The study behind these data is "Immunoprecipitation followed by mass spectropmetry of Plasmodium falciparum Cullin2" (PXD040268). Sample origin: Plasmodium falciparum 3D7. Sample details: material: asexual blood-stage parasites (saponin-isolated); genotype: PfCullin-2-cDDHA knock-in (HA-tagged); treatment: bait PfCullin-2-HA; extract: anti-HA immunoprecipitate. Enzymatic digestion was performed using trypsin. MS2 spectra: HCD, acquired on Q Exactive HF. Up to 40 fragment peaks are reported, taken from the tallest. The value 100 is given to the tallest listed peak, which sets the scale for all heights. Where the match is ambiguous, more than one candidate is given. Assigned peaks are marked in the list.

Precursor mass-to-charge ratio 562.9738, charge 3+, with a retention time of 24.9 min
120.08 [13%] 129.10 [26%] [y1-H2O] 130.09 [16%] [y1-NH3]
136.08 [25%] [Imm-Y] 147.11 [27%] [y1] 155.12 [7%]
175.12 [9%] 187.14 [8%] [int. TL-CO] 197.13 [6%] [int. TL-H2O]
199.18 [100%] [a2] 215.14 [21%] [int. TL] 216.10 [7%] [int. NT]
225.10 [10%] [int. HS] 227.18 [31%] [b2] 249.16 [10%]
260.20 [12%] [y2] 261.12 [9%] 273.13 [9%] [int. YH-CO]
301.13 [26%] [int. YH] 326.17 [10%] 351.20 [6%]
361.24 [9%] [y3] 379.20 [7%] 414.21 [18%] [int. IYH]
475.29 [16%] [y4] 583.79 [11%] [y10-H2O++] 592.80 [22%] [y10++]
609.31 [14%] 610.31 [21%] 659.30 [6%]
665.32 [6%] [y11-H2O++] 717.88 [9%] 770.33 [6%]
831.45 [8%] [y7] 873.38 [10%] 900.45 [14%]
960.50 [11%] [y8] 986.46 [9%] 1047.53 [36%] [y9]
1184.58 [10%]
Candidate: LLIYHSEENINTLK
Confidence in the match: near certain, 99%
Alternative assignments: n/a
Mods: none
Calculated mass: 1685.8988 Da
Mass error: +0.4 ppm
From protein: Serine-repeat antigen protein 5 (SERA5, Q9TY95)
Species: Plasmodium falciparum